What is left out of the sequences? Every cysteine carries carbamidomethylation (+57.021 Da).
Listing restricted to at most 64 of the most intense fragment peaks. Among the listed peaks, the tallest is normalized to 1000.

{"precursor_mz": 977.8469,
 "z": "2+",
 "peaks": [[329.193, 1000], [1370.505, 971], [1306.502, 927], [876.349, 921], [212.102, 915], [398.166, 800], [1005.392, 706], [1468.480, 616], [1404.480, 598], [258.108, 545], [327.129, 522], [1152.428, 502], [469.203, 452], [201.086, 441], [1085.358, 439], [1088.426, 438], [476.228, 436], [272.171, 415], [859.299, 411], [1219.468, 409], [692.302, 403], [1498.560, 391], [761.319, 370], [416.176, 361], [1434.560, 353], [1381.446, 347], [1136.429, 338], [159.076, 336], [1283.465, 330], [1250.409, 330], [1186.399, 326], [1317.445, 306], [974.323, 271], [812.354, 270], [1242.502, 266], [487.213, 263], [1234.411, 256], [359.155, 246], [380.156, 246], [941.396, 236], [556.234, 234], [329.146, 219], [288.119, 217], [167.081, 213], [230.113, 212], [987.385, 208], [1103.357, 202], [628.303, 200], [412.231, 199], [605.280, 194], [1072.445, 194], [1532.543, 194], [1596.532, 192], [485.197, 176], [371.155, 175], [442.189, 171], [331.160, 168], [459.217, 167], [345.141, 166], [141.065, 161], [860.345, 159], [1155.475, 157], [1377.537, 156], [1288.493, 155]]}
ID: ASAEGASMM[+15.9949]EDS[+79.9663]SEM[+15.9949]GPR
Reliability: 70%
Alternative assignments: ASAEGASMM[+15.9949]EDSS[+79.9663]EM[+15.9949]GPR, 20%; ASAEGASM[+15.9949]MEDS[+79.9663]SEM[+15.9949]GPR, 10%
The doubt is over which residue is modified.
Precursor neutral mass: 1953.679 Da
Annotation, assuming the first:
b2-H2O 141.065
b2 159.076
internal AE 201.086
b3-H2O 212.102
b3 230.113
internal AEG 258.108
y2 272.171
internal SAE 288.119
internal AEGA 329.146
y3 329.193
a4 331.160
internal SAEG 345.141
b4 359.155
b5-H2O 398.166
y4-CH4SO 412.231
b5 416.176
a6 459.217
b6-H2O 469.203
y4 476.228
b6 487.213
b7-H2O 556.234
y6-CH4SO 628.303
y6 692.302
y7-H3PO4 761.319
y7 859.299
y8-H3PO4 876.349
y8 974.323
y9-H3PO4 1005.392
y9-H2O 1085.358
y10-H3PO4 1152.428
y10-CH4SO 1186.399
y10 1250.409
y11-H3PO4 1283.465
y11-CH4SO 1317.445
y12-H3PO4 1370.505
y11 1381.446
y12-CH4SO 1404.480
y12 1468.480
y14-H3PO4 1498.560
y14-CH4SO 1532.543
y14 1596.532

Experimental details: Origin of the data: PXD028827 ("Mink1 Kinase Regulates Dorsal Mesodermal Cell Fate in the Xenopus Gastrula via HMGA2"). Taxonomy: Xenopus tropicalis. Sample conditions: material: whole embryo lysate, soluble fraction; genotype: mink1 crispant; treatment: Cas9 with mink1 sgRNA injection; time: stage 12. What were the spectra measured on? LTQ Orbitrap Elite.